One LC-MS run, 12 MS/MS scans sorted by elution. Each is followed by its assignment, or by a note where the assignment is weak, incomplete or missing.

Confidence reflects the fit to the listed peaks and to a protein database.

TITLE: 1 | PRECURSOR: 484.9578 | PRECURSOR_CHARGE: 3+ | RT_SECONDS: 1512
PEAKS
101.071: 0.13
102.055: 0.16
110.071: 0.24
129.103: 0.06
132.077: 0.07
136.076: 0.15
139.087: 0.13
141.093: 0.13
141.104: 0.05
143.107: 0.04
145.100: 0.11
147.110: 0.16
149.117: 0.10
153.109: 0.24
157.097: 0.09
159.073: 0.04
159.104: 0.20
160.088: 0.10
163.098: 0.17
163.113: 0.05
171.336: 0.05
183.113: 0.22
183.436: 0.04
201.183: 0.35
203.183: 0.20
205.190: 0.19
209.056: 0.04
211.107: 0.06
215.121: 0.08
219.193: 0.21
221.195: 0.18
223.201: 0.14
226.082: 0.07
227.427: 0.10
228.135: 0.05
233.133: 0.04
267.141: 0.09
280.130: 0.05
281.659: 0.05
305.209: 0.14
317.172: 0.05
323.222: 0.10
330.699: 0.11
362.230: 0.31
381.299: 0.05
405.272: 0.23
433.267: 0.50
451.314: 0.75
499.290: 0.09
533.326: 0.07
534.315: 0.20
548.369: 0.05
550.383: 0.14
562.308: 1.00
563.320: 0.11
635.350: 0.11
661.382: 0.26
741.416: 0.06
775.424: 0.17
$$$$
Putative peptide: (+304.21)-GAEVNQVK(+304.21)
Confidence: 0.99
Chemical formula: C49[13C]14H109N17[15N]2O19 | Error: -2.9 ppm | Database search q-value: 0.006 | Observed mass: 1451.852 Da | Stretches of unproven order: none
Identified fragments: 101.071 imm. Q, 102.055 imm. E, 305.209 whole tag, 362.230 b_1+, 405.272 a_2+, 433.267 b_2+, 451.314 y_1+, 534.315 a_3+, 550.383 y_2+, 562.308 b_3+, 661.382 b_4+, 775.424 b_5+

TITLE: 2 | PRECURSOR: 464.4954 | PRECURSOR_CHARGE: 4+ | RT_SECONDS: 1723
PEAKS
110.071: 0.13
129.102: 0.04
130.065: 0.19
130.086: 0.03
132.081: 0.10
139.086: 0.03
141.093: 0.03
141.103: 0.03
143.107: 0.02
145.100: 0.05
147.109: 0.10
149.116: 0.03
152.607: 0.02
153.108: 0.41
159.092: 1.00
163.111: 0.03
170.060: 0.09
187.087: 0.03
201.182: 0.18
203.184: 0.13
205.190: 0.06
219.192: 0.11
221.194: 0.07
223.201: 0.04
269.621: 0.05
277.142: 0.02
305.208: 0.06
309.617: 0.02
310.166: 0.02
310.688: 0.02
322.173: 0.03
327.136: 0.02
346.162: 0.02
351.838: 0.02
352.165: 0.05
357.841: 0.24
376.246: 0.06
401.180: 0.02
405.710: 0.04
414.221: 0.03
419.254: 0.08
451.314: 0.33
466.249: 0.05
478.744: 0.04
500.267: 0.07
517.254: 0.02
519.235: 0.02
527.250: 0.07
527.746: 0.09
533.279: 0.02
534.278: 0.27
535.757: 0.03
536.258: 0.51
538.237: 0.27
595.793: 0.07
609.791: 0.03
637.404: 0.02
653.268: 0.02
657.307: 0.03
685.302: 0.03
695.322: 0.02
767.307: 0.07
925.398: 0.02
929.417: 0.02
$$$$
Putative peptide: (+304.21)-NDHREDFWK(+304.21)
Confidence: 0.99
Chemical formula: C69[13C]14H123N23[15N]2O23 | Error: -5.9 ppm | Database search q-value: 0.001 | Observed mass: 1853.952 Da | Stretches of unproven order: H3-R4
Identified fragments: 110.071 imm. H, 159.092 imm. W, 310.688 y_2-NH3++, 357.841 b_6+++, 405.710 b_4-NH3++, 414.221 b_4++, 419.254 b_1+, 451.314 y_1+, 478.744 b_5++, 517.254 b_2-NH3+, 527.250 b_6-H2O++, 527.746 b_6-NH3++, 534.278 b_2+, 536.258 b_6++, 538.237 int. DHRE, 609.791 b_7++

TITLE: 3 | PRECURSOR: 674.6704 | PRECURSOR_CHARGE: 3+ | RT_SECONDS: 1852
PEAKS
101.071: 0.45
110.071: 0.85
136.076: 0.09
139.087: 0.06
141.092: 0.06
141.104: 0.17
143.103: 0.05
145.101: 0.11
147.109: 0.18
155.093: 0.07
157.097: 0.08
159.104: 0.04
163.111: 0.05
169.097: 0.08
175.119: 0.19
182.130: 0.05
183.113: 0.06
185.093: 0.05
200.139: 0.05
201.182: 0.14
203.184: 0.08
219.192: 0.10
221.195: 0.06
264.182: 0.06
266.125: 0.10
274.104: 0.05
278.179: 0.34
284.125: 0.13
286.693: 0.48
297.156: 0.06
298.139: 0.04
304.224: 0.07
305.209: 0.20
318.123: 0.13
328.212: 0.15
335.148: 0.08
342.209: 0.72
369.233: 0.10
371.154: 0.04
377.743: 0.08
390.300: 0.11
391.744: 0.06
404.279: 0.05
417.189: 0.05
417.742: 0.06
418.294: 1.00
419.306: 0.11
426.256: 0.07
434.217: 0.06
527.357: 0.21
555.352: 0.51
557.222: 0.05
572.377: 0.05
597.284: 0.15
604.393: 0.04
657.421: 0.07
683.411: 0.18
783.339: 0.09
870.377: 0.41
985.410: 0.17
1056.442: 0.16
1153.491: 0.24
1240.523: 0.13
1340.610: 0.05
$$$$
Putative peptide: (+304.21)-LHQVSPADSGEYVC(+57.02)R
Confidence: 0.99
Chemical formula: C79[13C]7H136N25[15N]O28S | Error: -2.4 ppm | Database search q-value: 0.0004 | Observed mass: 2020.989 Da | Stretches of unproven order: G10-E11
Identified fragments: 101.071 imm. Q, 110.071 imm. H, 136.076 imm. Y, 157.097 int. SP-CO, 169.097 int. PA, 175.119 y_1+, 185.093 int. SP, 266.125 int. HQ, 274.104 int. ADS, 278.179 b_2++, 284.125 int. PAD, 305.209 whole tag, 318.123 y_2-NH3+, 335.148 y_2+, 342.209 b_3++, 371.154 int. SPAD, 390.300 a_1+, 391.744 b_4++, 417.189 y_3-NH3+, 418.294 b_1+, 426.256 b_5-H2O++, 434.217 y_3+, 527.357 a_2+, 555.352 b_2+, 557.222 int. PADSGE, 597.284 y_4+, 683.411 b_3+, 783.339 y_6+, 870.377 y_7+, 985.410 y_8+, 1056.442 y_9+, 1153.491 y_10+, 1240.523 y_11+

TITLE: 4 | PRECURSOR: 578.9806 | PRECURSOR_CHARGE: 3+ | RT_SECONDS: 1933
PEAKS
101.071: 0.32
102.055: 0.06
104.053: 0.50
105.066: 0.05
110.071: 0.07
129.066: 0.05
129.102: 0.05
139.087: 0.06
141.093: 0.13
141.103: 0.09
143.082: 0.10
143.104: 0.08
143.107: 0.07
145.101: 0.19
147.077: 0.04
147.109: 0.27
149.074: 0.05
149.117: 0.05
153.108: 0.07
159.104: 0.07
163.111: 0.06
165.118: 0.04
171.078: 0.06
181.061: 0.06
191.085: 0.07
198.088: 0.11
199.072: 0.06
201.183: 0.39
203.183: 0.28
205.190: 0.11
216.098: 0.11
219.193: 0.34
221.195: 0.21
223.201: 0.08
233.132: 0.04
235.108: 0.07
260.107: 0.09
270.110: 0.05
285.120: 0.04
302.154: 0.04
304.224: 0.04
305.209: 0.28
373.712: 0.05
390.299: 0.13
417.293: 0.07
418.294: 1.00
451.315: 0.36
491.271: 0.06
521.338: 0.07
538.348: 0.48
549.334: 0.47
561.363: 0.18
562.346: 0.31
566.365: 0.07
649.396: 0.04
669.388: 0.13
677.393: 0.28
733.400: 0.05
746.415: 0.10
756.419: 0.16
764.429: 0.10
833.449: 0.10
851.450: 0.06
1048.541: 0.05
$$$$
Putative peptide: (+304.21)-IMQSSQSMSK(+304.21)
Confidence: 0.99
Chemical formula: C58[13C]14H127N19[15N]2O23S2 | Error: -3.8 ppm | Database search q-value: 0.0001 | Observed mass: 1733.920 Da | Stretches of unproven order: none
Identified fragments: 101.071 imm. Q, 104.053 imm. M, 198.088 int. QS-H2O, 216.098 int. QS, 260.107 int. MQ, 305.209 whole tag, 390.299 a_1+, 418.294 b_1+, 451.315 y_1+, 521.338 a_2+, 538.348 y_2+, 549.334 b_2+, 649.396 a_3+, 669.388 y_3+, 677.393 b_3+, 746.415 b_4-H2O+, 756.419 y_4+, 764.429 b_4+, 833.449 b_5-H2O+, 851.450 b_5+, 1048.541 b_7-H2O+

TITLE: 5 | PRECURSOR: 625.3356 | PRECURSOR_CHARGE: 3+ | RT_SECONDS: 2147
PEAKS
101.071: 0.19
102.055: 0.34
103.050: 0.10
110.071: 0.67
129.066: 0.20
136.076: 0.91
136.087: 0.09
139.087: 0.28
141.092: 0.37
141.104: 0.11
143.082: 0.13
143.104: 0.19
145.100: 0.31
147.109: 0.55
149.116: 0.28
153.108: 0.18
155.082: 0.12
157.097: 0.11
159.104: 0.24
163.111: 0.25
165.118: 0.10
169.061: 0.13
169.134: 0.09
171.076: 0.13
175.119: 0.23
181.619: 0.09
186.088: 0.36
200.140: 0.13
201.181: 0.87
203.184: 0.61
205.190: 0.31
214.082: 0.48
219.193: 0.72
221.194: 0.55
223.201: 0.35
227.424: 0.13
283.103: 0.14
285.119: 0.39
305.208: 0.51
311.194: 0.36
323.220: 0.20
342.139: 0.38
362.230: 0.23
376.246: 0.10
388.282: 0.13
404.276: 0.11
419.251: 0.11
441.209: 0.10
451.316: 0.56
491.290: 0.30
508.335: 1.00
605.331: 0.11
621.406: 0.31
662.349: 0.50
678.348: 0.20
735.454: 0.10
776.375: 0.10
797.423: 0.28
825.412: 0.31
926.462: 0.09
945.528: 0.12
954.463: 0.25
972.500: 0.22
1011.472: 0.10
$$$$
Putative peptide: (+304.21)-WGGGYEGQNLGK(+304.21)
Confidence: 0.99
Chemical formula: C70[13C]14H128N22[15N]2O24 | Error: -5.0 ppm | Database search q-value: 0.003 | From protein: Diacylglycerol kinase (DGKA, A0A8C2N706) | Observed mass: 1872.985 Da | Stretches of unproven order: N9-L10
Identified fragments: 101.071 imm. Q, 102.055 imm. E, 136.076 imm. Y, 305.208 whole tag, 451.316 y_1+, 491.290 b_1+, 508.335 y_2+, 605.331 b_3+, 662.349 b_4+, 735.454 y_4+, 797.423 a_5+, 825.412 b_5+, 926.462 a_6+, 954.463 b_6+, 1011.472 b_7+

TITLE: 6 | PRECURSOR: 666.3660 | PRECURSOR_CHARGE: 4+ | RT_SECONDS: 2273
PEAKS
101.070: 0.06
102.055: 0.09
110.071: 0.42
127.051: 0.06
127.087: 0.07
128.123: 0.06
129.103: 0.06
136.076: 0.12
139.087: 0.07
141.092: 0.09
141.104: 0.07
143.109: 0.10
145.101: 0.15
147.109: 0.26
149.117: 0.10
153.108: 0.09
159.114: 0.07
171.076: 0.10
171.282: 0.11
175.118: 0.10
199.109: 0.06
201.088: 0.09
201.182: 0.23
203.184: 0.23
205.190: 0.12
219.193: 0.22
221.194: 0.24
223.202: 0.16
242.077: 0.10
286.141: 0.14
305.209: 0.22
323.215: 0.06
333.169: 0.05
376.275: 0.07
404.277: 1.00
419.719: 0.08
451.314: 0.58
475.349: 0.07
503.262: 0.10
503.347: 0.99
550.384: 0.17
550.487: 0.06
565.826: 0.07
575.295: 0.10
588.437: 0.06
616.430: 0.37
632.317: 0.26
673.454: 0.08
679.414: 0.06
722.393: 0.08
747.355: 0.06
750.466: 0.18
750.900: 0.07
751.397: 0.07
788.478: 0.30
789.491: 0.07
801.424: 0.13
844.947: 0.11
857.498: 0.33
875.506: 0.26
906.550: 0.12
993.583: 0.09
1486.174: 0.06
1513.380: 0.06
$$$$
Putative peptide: (+304.21)-VVLGDSVSTGPTDHSGVAEVK(+304.21)
Confidence: 0.99
Chemical formula: C101[13C]14H192N30[15N]2O39 | Error: -3.2 ppm | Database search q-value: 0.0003 | Observed mass: 2661.435 Da | Stretches of unproven order: P11-D13, G16-V17, A18-E19
Identified fragments: 102.055 imm. E, 110.071 imm. H, 199.109 int. PT, 201.088 int. AE, 286.141 int. LGD, 305.209 whole tag, 404.277 b_1+, 451.314 y_1+, 475.349 a_2+, 503.347 b_2+, 550.384 y_2+, 565.826 y_8++, 588.437 a_3+, 616.430 b_3+, 673.454 b_4+, 722.393 y_11++, 750.466 y_4+, 750.900 y_12++, 751.397 y_12++ iso1, 788.478 b_5+, 801.424 y_13++, 844.947 y_14++, 857.498 b_6-H2O+, 875.506 b_6+, 906.550 y_6+, 993.583 y_7+

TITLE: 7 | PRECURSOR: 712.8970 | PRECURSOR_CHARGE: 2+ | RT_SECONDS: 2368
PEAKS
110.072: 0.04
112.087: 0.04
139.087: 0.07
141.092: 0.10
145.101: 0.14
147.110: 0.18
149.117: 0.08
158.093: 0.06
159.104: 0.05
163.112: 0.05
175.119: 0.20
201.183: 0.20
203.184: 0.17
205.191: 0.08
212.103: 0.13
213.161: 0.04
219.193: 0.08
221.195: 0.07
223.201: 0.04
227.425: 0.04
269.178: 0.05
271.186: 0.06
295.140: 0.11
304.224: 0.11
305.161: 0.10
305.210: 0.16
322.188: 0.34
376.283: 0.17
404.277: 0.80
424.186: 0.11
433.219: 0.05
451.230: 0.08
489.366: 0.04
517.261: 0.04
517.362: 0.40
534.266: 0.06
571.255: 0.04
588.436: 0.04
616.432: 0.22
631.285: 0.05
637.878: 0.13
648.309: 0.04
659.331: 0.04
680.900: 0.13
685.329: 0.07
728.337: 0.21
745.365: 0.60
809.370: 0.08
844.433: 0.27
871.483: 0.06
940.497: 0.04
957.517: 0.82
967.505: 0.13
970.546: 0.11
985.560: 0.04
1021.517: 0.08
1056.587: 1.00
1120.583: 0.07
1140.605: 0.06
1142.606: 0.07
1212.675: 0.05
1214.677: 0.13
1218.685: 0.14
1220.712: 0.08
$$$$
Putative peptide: (+304.21)-VIVPNM(+15.99)EFR
Confidence: 0.99
Chemical formula: C57[13C]7H105N16[15N]O17S | Error: -0.4 ppm | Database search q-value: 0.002 | From protein: Exportin-2 (CSE1L, A0A8C2SFR4) | Observed mass: 1423.779 Da | Stretches of unproven order: P4-M6
Identified fragments: 112.087 imm. R-NH3, 158.093 y_1-NH3+, 175.119 y_1+, 305.161 y_2-NH3+, 305.210 whole tag, 322.188 y_2+, 376.283 a_1+, 404.277 b_1+, 433.219 y_3-H2O+, 451.230 y_3+, 489.366 a_2+, 517.362 b_2+, 534.266 y_4-CH4SO+, 588.436 a_3+, 616.432 b_3+, 648.309 y_5-CH4SO+, 680.900 parent-CH4SO++, 745.365 y_6-CH4SO+, 809.370 y_6+, 844.433 y_7-CH4SO+, 957.517 y_8-CH4SO+, 1021.517 y_8+

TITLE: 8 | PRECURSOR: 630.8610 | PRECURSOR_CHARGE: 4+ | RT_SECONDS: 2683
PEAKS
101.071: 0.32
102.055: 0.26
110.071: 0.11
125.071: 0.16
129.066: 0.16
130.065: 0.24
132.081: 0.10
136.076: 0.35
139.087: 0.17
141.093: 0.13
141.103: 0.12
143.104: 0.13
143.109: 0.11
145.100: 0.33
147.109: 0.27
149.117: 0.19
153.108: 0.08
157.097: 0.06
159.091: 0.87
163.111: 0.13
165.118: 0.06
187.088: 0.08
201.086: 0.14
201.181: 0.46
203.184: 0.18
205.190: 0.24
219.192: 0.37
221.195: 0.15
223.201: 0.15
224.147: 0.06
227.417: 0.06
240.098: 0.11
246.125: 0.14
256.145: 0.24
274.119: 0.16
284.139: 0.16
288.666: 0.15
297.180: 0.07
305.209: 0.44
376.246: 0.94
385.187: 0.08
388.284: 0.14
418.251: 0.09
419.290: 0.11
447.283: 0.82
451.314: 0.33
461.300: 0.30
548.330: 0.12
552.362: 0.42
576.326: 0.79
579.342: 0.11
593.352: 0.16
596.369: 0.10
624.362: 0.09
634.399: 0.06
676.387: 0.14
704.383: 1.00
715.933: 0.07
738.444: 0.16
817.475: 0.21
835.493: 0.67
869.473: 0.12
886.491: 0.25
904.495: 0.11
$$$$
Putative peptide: (+304.21)-AAEQISWYK(+304.21)PWTK(+304.21)
Confidence: 0.99
Chemical formula: C98[13C]21H182N27[15N]3O29 | Error: -6.2 ppm | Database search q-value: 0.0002 | From protein: Acyl-CoA synthetase short-chain family member 3, mitochondrial (ACSS3, A0A452FSI0) | Observed mass: 2519.415 Da | Stretches of unproven order: none
Identified fragments: 101.071 imm. Q, 102.055 imm. E, 136.076 imm. Y, 159.091 imm. W, 201.086 int. AE, 256.145 int. PW-CO, 274.119 int. SW, 284.139 int. PW, 305.209 whole tag, 376.246 b_1+, 385.187 int. PWT, 418.251 y_4++, 419.290 a_2+, 447.283 b_2+, 451.314 y_1+, 548.330 a_3+, 552.362 y_2+, 576.326 b_3+, 596.369 int. YK(+304.21), 634.399 y_5++, 676.387 a_4+, 704.383 b_4+, 715.933 y_6++, 738.444 y_3+, 817.475 b_5+, 835.493 y_4+, 869.473 int. SWYK(+304.21), 886.491 b_6-H2O+, 904.495 b_6+

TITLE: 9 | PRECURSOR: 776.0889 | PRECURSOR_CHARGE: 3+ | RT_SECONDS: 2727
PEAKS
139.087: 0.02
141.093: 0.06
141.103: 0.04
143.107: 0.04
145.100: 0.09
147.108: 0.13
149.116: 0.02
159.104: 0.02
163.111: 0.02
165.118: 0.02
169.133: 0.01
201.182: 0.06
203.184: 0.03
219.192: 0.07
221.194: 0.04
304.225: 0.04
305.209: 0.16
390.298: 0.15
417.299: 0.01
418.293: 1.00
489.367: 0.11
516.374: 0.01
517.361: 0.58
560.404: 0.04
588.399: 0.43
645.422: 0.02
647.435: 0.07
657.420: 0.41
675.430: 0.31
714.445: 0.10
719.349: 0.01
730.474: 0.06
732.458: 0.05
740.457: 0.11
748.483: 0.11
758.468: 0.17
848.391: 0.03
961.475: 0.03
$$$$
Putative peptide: (+304.21)-DSPDELPVFVGTNEAK(+304.21)
Confidence: 0.60
Other possibilities: another sequence or form - 0.40
Observed mass: 2325.245 Da
Identified fragments: 719.349 b_4+, 848.391 b_5+, 961.475 b_6+

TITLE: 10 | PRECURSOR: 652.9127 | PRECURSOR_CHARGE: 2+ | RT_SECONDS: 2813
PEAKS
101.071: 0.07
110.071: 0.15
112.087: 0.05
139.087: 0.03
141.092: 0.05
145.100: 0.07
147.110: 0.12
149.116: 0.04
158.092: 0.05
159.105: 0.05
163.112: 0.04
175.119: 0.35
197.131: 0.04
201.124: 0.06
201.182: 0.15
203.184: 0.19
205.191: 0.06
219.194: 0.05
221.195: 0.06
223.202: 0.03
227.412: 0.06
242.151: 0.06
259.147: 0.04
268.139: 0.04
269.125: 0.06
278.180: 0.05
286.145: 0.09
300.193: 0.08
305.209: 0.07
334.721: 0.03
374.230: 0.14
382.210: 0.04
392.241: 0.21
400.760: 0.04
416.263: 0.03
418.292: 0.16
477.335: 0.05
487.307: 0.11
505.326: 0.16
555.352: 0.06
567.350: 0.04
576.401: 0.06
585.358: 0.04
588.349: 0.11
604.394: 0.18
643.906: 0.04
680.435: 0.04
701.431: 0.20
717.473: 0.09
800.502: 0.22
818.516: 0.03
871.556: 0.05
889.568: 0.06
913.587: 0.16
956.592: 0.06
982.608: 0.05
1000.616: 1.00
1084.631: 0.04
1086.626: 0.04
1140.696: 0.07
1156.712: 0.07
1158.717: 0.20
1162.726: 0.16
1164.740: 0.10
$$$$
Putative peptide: (+304.21)-SLVLTALQR
Confidence: 0.99
Chemical formula: C51[13C]7H105N16[15N]O16 | Error: -1.7 ppm | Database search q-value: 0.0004 | Observed mass: 1303.811 Da | Stretches of unproven order: L7-Q8
Identified fragments: 101.071 imm. Q, 112.087 imm. R-NH3, 158.092 y_1-NH3+, 175.119 y_1+, 392.241 b_1+, 400.760 y_7++, 416.263 y_3+, 477.335 a_2+, 487.307 y_4+, 505.326 b_2+, 576.401 a_3+, 588.349 y_5+, 604.394 b_3+, 643.906 parent-H2O++, 701.431 y_6+, 717.473 b_4+, 800.502 y_7+, 818.516 b_5+, 871.556 b_6-H2O+, 889.568 b_6+, 913.587 y_8+

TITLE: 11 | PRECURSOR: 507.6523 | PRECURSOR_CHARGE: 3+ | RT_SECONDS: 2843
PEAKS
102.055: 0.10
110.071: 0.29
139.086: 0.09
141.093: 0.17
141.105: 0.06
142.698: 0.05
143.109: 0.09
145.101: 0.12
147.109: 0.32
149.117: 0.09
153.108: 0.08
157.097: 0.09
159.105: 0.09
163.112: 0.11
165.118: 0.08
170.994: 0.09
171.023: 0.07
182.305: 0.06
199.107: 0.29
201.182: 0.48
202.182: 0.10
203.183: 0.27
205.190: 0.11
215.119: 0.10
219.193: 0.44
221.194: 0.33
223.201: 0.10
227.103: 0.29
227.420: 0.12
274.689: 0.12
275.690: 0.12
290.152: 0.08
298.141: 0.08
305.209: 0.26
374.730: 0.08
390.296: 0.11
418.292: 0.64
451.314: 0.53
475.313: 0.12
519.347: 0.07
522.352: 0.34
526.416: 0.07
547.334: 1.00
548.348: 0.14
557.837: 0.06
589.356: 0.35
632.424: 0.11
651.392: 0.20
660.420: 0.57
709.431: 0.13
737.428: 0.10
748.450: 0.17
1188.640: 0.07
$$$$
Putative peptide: (+304.21)-LELIPEAK(+304.21)
Confidence: 0.99
Chemical formula: C56[13C]14H121N15[15N]2O19 | Error: -5.5 ppm | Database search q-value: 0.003 | From protein: Volume-regulated anion channel subunit LRRC8D (LRRC8D, A0A452E0N6) | Observed mass: 1519.935 Da | Stretches of unproven order: none
Identified fragments: 102.055 imm. E, 305.209 whole tag, 374.730 y_4++, 390.296 a_1+, 418.292 b_1+, 451.314 y_1+, 519.347 a_2+, 522.352 y_2+, 547.334 b_2+, 632.424 a_3+, 651.392 y_3+, 660.420 b_3+, 748.450 y_4+

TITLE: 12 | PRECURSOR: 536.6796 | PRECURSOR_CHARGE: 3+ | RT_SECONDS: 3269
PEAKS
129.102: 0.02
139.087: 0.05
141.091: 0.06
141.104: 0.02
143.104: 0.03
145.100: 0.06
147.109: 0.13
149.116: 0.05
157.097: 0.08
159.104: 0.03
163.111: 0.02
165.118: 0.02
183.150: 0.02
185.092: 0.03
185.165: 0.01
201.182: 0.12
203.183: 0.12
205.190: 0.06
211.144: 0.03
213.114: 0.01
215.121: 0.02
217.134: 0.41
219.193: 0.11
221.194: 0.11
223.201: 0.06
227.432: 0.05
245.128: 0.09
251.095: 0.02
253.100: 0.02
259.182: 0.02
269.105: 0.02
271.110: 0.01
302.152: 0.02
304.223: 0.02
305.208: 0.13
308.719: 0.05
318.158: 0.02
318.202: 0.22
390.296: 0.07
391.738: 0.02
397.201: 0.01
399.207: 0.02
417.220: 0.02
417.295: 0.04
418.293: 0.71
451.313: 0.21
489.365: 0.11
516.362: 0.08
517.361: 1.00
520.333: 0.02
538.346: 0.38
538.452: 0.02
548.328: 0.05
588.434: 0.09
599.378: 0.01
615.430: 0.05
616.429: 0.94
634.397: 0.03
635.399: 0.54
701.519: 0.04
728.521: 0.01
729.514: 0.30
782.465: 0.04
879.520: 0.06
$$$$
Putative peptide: (+304.21)-LVVLPFPSK(+304.21)
Confidence: 0.99
Chemical formula: C64[13C]14H130N16[15N]2O17 | Error: -6.3 ppm | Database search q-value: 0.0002 | Observed mass: 1607.017 Da | Stretches of unproven order: none
Identified fragments: 157.097 int. PS-CO, 185.092 int. PS, 211.144 int. LP, 217.134 int. PF-CO, 245.128 int. PF, 305.208 whole tag, 318.202 y_3++, 390.296 a_1+, 391.738 y_4++, 418.293 b_1+, 451.313 y_1+, 489.365 a_2+, 517.361 b_2+, 520.333 y_2-H2O+, 538.346 y_2+, 588.434 a_3+, 616.429 b_3+, 635.399 y_3+, 701.519 a_4+, 729.514 b_4+, 782.465 y_4+, 879.520 y_5+

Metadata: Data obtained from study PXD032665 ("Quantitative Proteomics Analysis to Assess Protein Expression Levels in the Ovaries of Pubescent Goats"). The material is from Capra hircus. Experimental condition: strain: Anhui white goat; material: ovary; itraq mix: prepubertal and pubertal ovaries. The protease here was trypsin. The measurements were made on Q Exactive HF.